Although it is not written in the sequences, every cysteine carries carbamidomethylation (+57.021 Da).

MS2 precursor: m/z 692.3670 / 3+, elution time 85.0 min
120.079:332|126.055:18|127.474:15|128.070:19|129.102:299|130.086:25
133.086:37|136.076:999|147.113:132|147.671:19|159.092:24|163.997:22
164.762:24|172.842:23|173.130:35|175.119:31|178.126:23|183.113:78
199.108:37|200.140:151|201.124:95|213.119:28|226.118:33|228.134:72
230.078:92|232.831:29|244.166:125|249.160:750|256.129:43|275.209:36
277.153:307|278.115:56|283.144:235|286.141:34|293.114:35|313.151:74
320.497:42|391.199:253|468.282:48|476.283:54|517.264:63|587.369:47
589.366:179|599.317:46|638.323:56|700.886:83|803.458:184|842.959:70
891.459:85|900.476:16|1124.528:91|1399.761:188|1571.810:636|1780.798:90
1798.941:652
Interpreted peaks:
* 120.079 = F immonium
* 129.102 = y1-H2O
* 130.086 = y1-NH3
* 136.076 = Y immonium
* 147.113 = y1
* 173.130 = int IS-CO
* 183.113 = int IS-H2O
* 200.140 = int NL-CO
* 201.124 = int IS
* 228.134 = int NL
* 249.160 = a2
* 275.209 = y2
* 277.153 = b2
* 278.115 = int YN
* 286.141 = int LGD
* 391.199 = b3
* 476.283 = y4
* 589.366 = y5
* 803.458 = y7
* 842.959 = y15 2+
* 891.459 = y16-NH3 2+
* 1399.761 = y12
* 1571.810 = y14
* 1798.941 = y16
First choice: LYNLGDVFNHVVDISNKK
ID confidence: 0.99
Mods: none | Bond coverage: 9 of 17 | Observed mass: 2074.079 Da

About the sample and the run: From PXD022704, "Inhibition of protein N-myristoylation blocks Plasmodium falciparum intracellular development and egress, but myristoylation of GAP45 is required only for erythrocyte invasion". Sampled organism(s): Plasmodium falciparum 3D7. Sample conditions: strain: 3D7; material: schizont-stage parasites (saponin-lysed infected erythrocytes); treatment: vehicle (DMSO); time: 11 hours labelling, 34 to 45 hours post-invasion; medium: RPMI 1640 with Albumax II; extract: YnMyr-labelled proteins, neutravidin enriched. Protease for the digest: trypsin. Measurements were performed with Q Exactive as the instrument.